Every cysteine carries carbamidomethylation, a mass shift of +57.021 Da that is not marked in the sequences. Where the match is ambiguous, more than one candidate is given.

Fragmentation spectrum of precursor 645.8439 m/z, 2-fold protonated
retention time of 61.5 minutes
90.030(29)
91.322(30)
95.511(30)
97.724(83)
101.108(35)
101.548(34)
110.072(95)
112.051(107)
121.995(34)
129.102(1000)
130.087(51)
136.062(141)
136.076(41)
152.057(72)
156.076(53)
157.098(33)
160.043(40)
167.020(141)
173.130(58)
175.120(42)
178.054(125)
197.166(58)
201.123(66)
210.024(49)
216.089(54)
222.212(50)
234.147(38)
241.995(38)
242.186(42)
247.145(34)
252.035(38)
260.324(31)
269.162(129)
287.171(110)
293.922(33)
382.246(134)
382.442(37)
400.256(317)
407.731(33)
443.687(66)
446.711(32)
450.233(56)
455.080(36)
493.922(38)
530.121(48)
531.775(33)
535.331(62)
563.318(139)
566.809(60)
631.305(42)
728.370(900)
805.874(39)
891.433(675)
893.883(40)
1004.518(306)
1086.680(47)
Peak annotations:
- 129.102: int VG-28
- 728.370: y_7
- 891.433: y_8
- 400.256: b_4
- 1004.518: y_9
- 563.318: b_5
- 382.246: b_4-18
- 269.162: b_3-18
- 287.171: b_3
- 566.809: y_10^2+
- 242.186: int KI
- 175.120: y_1
- 136.076: imm(Y)
- 101.108: imm(K)
- 157.098: int VG
Possible sequences:
  GTKIYPGENVGR - 0.99
PTMs: none
Molecular formula: C56H91N17O18
Monoisotopic mass: 1289.6728 Da
Error: +0.3 ppm
Bonds covered: 5 of 11
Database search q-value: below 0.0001
Order taken from the database: G1-T2, P6-G11

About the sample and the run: The analysed material came from Staphylococcus aureus. The study examines how the atypical small RNA RsaC of Staphylococcus aureus controls the oxidative stress response, manganese import and nutritional immunity. Label-free proteomics compared cytoplasmic proteins of tested strains grown for 6 h in BHI or in manganese-depleted (chelex-treated) BHI with or without added MnCl2. Recorded for this sample: material: cytoplasmic proteins; method: label-free nanoLC-MS/MS. Digest: trypsin.